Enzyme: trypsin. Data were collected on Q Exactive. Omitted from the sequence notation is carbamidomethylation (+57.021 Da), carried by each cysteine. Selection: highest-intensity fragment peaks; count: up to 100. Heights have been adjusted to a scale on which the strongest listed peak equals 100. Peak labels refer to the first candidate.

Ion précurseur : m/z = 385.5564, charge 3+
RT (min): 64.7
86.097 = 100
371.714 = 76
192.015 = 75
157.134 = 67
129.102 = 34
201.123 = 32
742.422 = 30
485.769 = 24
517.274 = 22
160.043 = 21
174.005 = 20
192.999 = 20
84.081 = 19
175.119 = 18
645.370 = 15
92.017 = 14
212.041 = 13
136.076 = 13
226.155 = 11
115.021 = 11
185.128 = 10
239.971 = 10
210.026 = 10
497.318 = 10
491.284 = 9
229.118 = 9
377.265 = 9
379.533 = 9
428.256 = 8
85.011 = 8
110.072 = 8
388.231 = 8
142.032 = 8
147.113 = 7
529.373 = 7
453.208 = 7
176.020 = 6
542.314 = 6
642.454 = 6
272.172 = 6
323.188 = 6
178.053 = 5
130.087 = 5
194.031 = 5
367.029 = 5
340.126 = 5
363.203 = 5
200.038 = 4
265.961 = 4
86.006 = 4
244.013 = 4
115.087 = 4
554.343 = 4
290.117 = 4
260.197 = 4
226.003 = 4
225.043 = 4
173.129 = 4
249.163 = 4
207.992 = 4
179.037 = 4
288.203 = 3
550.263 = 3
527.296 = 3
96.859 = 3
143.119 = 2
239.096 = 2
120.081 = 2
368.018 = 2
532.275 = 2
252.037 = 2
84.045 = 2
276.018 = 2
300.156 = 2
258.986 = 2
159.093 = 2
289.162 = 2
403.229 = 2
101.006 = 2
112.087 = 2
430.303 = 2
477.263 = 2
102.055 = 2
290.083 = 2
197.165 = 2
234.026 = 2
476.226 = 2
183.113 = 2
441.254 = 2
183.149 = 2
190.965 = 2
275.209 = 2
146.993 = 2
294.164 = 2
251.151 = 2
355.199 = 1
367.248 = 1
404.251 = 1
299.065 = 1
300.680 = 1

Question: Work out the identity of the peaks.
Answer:
86.097 immonium L/I
371.714 y6^2+
157.134 a2
201.123 internal ID-28
742.422 y6
485.769 y8^2+
517.274 y4
84.081 immonium K-17
175.119 y1
645.370 y5
226.155 internal PK
185.128 b2
229.118 internal ID
428.256 y7^2+
388.231 y3
542.314 y9^2+
323.188 y5^2+
363.203 y6-17^2+
84.045 immonium E-18
300.156 b3
289.162 y2
112.087 immonium R-17
102.055 immonium E
355.199 internal PKE

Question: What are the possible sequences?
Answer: AIDLPKEVNR - very strong, 99%

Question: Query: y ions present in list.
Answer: y1, y2, y3, y4, y5, y6, y7, y8 and y9.

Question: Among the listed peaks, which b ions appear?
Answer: b2 and b3.

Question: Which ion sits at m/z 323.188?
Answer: The peak at m/z 323.188 is y5^2+: the last 5 residues (KEVNR), charge 2+.